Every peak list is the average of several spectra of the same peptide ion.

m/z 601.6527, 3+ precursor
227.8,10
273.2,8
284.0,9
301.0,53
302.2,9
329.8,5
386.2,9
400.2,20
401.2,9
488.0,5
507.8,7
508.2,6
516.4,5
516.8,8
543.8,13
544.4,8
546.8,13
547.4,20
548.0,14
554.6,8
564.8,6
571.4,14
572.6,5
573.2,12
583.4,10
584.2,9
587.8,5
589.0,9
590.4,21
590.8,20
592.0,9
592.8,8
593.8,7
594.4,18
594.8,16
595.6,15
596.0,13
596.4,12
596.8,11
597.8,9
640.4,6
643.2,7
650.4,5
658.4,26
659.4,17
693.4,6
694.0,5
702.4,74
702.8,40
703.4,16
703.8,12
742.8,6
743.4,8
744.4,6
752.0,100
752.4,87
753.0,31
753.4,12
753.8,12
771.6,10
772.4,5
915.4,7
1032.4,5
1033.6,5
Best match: YHVSETPFAISAQKPK 0.90
Modified residues: none
Elemental formula: C83H127N21O24
Theoretical neutral mass: 1801.9363 Da
Share of listed intensity explained: 41%
Cleavages seen: 7 of 15
Stretches of unproven order: Y1-H2, S4-E5, P7-A9, A12-K16
Peak identities: 752.0 is y14++, 702.4 is y13++, 301.0 is b2+, 658.4 is y6+, 400.2 is b3+, 594.4 is y11++, 571.4 is y5+, 543.8 is y10++, 573.2 is b10++, 771.6 is y7+ or b14-H2O++, 386.2 is y7++, 516.8 is b9++, 273.2 is a2+, 507.8 is b9-H2O++, 693.4 is y13-H2O++, 640.4 is y6-H2O+, 329.8 is y6++, 1032.4 is b9+, 572.6 is y5+ 13C

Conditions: The sample was obtained from Danio rerio. Tandem mass spectra were obtained by CID. The fragment scans are low resolution (about ±0.5 m/z).